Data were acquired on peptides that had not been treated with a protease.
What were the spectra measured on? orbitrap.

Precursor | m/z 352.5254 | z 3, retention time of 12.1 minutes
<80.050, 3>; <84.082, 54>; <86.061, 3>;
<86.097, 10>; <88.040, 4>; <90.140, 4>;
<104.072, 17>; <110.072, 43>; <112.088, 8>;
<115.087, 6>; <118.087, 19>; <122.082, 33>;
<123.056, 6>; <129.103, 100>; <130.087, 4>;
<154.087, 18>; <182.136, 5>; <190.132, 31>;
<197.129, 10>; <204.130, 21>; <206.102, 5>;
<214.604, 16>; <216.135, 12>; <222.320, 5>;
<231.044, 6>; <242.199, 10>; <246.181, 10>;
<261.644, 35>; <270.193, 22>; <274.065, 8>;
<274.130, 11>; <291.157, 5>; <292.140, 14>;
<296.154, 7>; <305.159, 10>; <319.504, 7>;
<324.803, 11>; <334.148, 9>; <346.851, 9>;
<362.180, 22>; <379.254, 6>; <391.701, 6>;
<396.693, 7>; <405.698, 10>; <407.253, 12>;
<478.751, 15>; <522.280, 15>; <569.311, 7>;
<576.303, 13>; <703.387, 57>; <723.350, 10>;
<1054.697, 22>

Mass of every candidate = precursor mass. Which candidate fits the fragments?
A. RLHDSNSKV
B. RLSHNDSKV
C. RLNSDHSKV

Chosen: A (RLHDSNSKV). Number of matched b and y ions: 11 for A, 6 for B and 6 for C.

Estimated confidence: 0.99
Marked peaks:
84.082  imm K-17
86.097  imm L/I
88.040  imm D
110.072  imm H
112.088  imm R-17
118.087  y1
204.130  b3^2
242.199  a2
246.181  y2
261.644  b4^2
270.193  b2
296.154  b5-18^2
305.159  b5^2
346.851  prec-17^3
362.180  b6^2
379.254  a3
396.693  b7-18^2
405.698  b7^2
407.253  b3
522.280  b4
723.350  b6